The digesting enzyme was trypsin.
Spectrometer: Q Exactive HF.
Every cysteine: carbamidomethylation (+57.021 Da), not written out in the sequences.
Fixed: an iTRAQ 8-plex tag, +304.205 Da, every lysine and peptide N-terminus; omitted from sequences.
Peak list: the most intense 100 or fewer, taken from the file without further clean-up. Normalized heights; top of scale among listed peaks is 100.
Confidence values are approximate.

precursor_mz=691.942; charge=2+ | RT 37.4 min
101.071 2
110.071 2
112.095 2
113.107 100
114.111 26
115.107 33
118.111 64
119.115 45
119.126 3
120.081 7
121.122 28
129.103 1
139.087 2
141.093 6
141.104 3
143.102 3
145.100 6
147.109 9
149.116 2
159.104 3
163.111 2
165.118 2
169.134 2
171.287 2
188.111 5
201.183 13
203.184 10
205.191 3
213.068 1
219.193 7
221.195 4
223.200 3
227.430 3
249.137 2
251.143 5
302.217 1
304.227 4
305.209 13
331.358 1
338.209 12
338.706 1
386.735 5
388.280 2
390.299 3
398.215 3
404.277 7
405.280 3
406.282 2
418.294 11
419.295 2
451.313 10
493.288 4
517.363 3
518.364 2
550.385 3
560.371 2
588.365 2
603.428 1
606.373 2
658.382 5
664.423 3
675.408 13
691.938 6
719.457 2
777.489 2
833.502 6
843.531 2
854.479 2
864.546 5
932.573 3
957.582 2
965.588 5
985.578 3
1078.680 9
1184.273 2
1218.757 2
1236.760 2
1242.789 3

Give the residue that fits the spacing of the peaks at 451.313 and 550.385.
Delta = 99.072; match: valine (V) (residue mass 99.068).

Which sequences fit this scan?
- LTSLNVK: 98%

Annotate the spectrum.
113.107 reporter
118.111 reporter
119.115 reporter
115.107 reporter
121.122 reporter
114.111 reporter
305.209 tag ion
418.294 b_1
451.313 y_1
833.502 b_5
691.938 precursor++
965.588 y_6
864.546 y_5
664.423 y_3
390.299 a_1
550.385 y_2
932.573 b_6
719.457 b_4
606.373 b_3
588.365 b_3-H2O
419.295 b_1 isotope

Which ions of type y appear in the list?
y1, y2, y3, y5 and y6.